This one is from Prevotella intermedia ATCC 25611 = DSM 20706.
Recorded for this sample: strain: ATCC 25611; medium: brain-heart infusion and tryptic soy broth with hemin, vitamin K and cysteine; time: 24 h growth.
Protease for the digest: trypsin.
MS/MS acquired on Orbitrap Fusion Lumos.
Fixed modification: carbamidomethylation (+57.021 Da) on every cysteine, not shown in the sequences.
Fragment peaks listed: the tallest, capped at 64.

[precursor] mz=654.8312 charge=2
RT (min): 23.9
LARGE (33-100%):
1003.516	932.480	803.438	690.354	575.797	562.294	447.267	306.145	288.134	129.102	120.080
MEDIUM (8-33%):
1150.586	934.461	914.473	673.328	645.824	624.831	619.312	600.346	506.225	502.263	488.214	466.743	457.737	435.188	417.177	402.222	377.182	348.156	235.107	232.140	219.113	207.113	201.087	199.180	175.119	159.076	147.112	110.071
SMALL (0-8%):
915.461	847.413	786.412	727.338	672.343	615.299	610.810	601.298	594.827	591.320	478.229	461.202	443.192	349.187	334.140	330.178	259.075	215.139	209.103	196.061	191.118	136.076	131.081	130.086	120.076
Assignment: ASFAEIQDSKGR
ID confidence: 99%
Modifications: none
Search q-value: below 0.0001
Protein match: Lysine--tRNA ligase (lysS, A0A2D3L5L2)
Organism: Prevotella intermedia
Neutral mass: 1307.648 Da
Ions assigned: [(120.080, "immonium F"), (131.081, "a(2)"), (159.076, "b(2)"), (175.119, "y(1)"), (191.118, "FA-28 internal"), (201.087, "AE internal"), (207.113, "SF-28 internal"), (219.113, "FA internal"), (232.140, "y(2)"), (235.107, "SF internal"), (288.134, "b(3)-18"), (306.145, "b(3)"), (348.156, "FAE internal"), (349.187, "a(4)"), (377.182, "b(4)"), (402.222, "y(7)^2"), (435.188, "SFAE internal"), (447.267, "y(4)"), (457.737, "y(8)-18^2"), (466.743, "y(8)^2"), (478.229, "a(5)"), (488.214, "b(5)-18"), (502.263, "y(9)^2"), (506.225, "b(5)"), (562.294, "y(5)"), (575.797, "y(10)^2"), (601.298, "b(6)-18"), (619.312, "b(6)"), (645.824, "prec-18^2"), (672.343, "y(6)-18"), (673.328, "y(6)-17"), (690.354, "y(6)"), (786.412, "y(7)-17"), (803.438, "y(7)"), (914.473, "y(8)-18"), (915.461, "y(8)-17"), (932.480, "y(8)"), (1003.516, "y(9)"), (1150.586, "y(10)")]